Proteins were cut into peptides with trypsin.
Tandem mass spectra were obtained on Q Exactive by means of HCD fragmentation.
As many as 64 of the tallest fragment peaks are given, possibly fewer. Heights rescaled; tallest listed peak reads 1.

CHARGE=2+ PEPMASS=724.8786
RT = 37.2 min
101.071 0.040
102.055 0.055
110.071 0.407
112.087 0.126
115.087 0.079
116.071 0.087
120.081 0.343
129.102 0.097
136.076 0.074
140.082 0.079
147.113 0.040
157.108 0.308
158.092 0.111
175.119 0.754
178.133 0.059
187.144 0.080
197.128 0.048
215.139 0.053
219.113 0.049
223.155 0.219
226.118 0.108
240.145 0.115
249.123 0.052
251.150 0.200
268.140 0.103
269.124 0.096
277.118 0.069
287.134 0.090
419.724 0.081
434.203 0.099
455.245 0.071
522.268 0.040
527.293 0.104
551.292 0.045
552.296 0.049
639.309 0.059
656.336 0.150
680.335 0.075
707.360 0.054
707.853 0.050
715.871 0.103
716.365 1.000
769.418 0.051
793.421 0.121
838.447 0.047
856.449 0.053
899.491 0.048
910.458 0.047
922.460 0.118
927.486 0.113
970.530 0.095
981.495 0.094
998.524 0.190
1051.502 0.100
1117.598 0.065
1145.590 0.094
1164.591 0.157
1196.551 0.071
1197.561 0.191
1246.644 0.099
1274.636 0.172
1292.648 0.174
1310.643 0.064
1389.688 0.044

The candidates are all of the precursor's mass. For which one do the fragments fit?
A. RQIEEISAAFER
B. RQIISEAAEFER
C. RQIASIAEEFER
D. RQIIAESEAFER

A fits best.

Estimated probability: 0.99
Labelled peaks:
101.071  immonium Q
102.055  immonium E
112.087  immonium R-NH3
120.081  immonium F
157.108  y1-H2O
158.092  y1-NH3
175.119  y1
219.113  int(AF)
249.123  int(FE-CO)
268.140  b2-NH3
277.118  int(FE)
287.134  y2-NH3
419.724  b7-H2O++
434.203  y3-NH3
455.245  b8-H2O++
522.268  y4
527.293  b4
639.309  b5-NH3
656.336  b5
680.335  y6
715.871  precursor-H2O++
716.365  precursor-NH3++
769.418  b6
793.421  y7
838.447  b7-H2O
856.449  b7
899.491  a8
910.458  b8-NH3
922.460  y8
927.486  b8
970.530  a9
981.495  b9-NH3
998.524  b9
1051.502  y9
1117.598  a10
1145.590  b10
1164.591  y10
1246.644  a11
1274.636  b11
1292.648  y11